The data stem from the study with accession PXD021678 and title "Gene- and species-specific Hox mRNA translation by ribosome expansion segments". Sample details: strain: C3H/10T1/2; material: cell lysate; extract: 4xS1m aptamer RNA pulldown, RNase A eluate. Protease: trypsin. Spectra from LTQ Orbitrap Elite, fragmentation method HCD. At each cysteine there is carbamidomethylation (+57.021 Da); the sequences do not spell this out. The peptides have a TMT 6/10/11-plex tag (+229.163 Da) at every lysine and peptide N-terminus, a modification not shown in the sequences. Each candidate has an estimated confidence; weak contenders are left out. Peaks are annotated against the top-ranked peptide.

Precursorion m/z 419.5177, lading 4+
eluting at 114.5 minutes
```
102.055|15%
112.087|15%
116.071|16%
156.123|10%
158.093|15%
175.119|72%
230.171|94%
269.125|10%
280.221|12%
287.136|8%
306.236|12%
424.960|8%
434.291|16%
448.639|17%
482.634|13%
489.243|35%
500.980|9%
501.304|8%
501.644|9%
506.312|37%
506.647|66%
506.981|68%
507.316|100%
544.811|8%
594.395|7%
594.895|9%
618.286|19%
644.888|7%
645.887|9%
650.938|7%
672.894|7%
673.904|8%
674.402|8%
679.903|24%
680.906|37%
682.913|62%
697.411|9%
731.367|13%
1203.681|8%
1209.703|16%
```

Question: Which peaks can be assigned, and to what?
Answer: 230.171 (intact tag), 175.119 (y1), 489.243 (y5), 618.286 (y6), 434.291 (b6 3+), 102.055 (imm. E), 158.093 (y1-NH3), 112.087 (imm. R-NH3), 731.367 (y7), 500.980 (b8 3+), 287.136 (y2-NH3), 544.811 (y8 2+), 650.938 (b6 2+)

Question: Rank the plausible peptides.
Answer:
* KKLEGGAER (99%)